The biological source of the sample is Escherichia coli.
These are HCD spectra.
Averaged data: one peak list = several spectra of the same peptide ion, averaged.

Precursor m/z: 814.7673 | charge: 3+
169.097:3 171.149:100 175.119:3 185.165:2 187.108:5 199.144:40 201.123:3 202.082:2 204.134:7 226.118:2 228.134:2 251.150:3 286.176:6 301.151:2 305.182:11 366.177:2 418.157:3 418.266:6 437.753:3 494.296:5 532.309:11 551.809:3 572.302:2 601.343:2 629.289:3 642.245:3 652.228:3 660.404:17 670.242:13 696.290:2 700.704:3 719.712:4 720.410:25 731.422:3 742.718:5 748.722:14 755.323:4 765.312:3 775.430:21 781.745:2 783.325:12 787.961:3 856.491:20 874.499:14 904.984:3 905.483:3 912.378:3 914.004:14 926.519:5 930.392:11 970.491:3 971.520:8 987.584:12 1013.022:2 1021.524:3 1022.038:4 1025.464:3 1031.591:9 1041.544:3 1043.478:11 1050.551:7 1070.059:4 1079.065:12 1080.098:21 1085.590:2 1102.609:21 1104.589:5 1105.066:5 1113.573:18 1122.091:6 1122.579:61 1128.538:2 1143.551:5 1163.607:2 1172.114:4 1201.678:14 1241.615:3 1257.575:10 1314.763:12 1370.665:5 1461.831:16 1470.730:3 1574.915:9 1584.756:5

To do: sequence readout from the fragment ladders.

For the precursor at m/z 814.7673 in charge state 3+, the neutral mass is 2441.280 Da.

Series: y; read from: C-terminus; start: water plus a proton (19.018):
y2 204.134: +185.116 = a gap that fits G + K (order open)
y3 305.182: +101.048 = T
y4 418.266: +113.084 = L/I
y5 532.309: +114.043 = N
y6 660.404: +128.095 = K
y7 775.430: +115.026 = D
y8 874.499: +99.069 = V
y9 987.584: +113.085 = L/I
y10 1102.609: +115.025 = D
y11 1201.678: +99.069 = V
y12 1314.763: +113.085 = L/I
y13 1461.831: +147.068 = F
y14 1574.915: +113.084 = L/I
Mass difference, last y ion to MH+: 867.37 = an open gap

With a proton (1.007) as the starting point, the b ladder from the N-terminus reads:
b2 199.144: +198.137 = a gap consistent with V + V
b3 286.176: +87.032 = S
b(n) 1128.538: +842.362 = an open gap
b(n) 1241.615: +113.077 = L/I

Across the two ladders, b 286.176 to the complement of y 1574.915: 582.20 = an open gap

Putting the steps together: {198.137}S{582.20}LFLVDLVDKNLT{185.116}. This is not a full sequence. Mass does not tell L from I, so L stands for either.

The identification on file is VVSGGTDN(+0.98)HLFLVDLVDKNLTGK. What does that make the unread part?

198.137: VV, 198.137 by calculation
582.20: GGTDN(+0.98)H, 582.203 by calculation
185.116: GK, 185.116 by calculation
Total: 2441.280 Da calculated, 2441.280 Da from the precursor.

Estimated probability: 99%
Peak identities: 204.134 (y2) | 305.182 (y3) | 418.266 (y4) | 532.309 (y5) | 660.404 (y6) | 775.430 (y7) | 874.499 (y8) | 437.753 (y8(2+)) | 987.584 (y9) | 494.296 (y9(2+)) | 1102.609 (y10) | 551.809 (y10(2+)) | 1201.678 (y11) | 601.343 (y11(2+)) | 1314.763 (y12) | 1461.831 (y13) | 731.422 (y13(2+)) | 1574.915 (y14) | 787.961 (y14(2+)) | 856.491 (y15(2+)) | 914.004 (y16(2+)) | 971.520 (y17(2+)) | 1022.038 (y18(2+)) | 1050.551 (y19(2+)) | 1079.065 (y20(2+)) | 719.712 (y20(3+)) | 1122.579 (y21(2+)) | 748.722 (y21(3+)) | 1172.114 (y22(2+)) | 781.745 (y22(3+)) | 199.144 (b2) | 286.176 (b3) | 1128.538 (b11) | 1241.615 (b12) | 1013.022 (b19(2+)) | 187.108 (y2-17) | 201.123 (y4-17(2+)) | 1085.590 (y10-17) | 905.483 (y16-17(2+)) | 1041.544 (y19-18(2+)) | 1070.059 (y20-18(2+)) | 1113.573 (y21-18(2+)) | 1163.607 (y22-17(2+)) | 171.149 (a2) | 202.082 (internal SGG) | 228.134 (internal NL) | 251.150 (internal HL) | 301.151 (internal VSGG) | 366.177 (internal N(+0.98)HL)